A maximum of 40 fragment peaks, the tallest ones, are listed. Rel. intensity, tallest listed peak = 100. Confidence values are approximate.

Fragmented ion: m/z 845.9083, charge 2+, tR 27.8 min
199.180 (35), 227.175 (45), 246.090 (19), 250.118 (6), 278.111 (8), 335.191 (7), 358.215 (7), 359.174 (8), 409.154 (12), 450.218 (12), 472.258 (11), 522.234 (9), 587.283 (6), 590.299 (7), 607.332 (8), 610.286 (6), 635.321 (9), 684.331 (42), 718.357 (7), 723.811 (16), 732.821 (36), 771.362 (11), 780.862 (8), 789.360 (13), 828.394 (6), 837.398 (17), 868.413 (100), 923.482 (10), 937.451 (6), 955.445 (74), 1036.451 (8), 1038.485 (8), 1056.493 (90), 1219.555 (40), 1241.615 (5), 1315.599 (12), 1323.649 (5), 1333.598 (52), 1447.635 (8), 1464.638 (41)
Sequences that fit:
1. ILMNYTSPSPHDSTK (prob. 99%)
Mods: none
Elemental formula: C73H115N19O25S
Calculated monoisotopic mass: 1689.8032 Da
Matched intensity: 92%
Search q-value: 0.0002
Neutral mass: 1689.802 Da
Order not fixed by the main ion series: S13-K15
Marked peaks: 868.413 y8 | 1056.493 y10 | 955.445 y9 | 1333.598 y12 | 227.175 b2 | 684.331 y6 | 1464.638 y13 | 1219.555 y11 | 732.821 y13^2+ | 199.180 a2 | 246.090 int(MN) | 837.398 prec-NH3^2+ | 723.811 y13-H2O^2+ | 789.360 y14^2+ | 409.154 int(MNY) | 450.218 y4 | 1315.599 y12-H2O | 472.258 b4 | 771.362 y7 | 522.234 int(LMNY) | 635.321 b5 | 1038.485 y10-H2O | 359.174 int(LMN) | 278.111 int(NY) | 335.191 y3 | 718.357 b6-H2O | 358.215 b3 | 587.283 y5 | 250.118 int(NY-CO) | 610.286 y11^2+

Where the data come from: Sample from Arabidopsis thaliana. Conditions of this sample: material: cell suspension culture; extract: GSrhino affinity purification, on-bead digest. Digested with trypsin. Instrument = Q Exactive.